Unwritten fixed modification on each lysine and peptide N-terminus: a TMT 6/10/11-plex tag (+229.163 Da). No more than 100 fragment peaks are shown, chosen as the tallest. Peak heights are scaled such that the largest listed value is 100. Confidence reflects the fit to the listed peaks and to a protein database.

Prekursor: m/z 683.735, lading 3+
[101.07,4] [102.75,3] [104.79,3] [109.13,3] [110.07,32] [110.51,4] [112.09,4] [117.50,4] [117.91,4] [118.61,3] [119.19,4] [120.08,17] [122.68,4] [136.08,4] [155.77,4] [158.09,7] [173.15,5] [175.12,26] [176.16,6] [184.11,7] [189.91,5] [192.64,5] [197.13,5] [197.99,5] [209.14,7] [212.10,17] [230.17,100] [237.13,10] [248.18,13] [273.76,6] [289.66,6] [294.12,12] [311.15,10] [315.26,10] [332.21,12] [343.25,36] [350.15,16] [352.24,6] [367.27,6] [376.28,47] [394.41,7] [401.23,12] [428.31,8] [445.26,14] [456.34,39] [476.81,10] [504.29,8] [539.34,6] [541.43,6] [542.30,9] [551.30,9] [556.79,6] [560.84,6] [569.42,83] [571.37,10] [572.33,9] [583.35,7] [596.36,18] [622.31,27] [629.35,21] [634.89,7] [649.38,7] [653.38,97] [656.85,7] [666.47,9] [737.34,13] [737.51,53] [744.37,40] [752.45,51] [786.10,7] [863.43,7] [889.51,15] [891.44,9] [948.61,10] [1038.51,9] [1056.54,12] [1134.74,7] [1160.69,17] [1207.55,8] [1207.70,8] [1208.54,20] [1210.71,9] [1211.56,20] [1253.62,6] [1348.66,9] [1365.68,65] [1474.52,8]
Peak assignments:
- 376.28: y1 +K
- 539.34: y2 +Y
- 596.36: y3 +G
- 653.38: y4 +G
- 752.45: y5 +V
- 889.51: y6 +H
- 445.26: y6(2+)
- 551.30: y8(2+) +PD
- 656.85: y10(2+) +PN
- 343.25: b1 +I
- 456.34: b2 +I
- 569.42: b3 +L
- 666.47: b4 +P
- 737.51: b5 +A
- 948.61: b7 +PN
- 1160.69: b9 +PD
- 649.38: b10(2+) +H
- 542.30: y8-H2O(2+)
- 315.26: a1
- 541.43: a3
- 184.11: int PN-CO
- 209.14: int HV-CO
- 212.10: int PN
- 237.13: int HV
- 350.15: int PDH
- 110.07: immonium H
- 136.08: immonium Y
- 230.17: cleaved tag
Match: IILPAPNPDHVGGYK
ID confidence: 99%
Modifications: only the fixed ones | Calculated monoisotopic mass: 2048.1824 Da | Explained intensity: 56% | Backbone bonds with an ion: 12 of 14 | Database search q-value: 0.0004 | Observed mass: 2048.183 Da | Order not shown by the fragments: P6-N7, P8-D9

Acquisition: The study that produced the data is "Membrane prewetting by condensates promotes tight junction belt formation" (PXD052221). The material is from Canis lupus familiaris. Experimental condition: strain: MDCK-II. Digestion was done with trypsin. Instrument for these spectra: Orbitrap Fusion Lumos.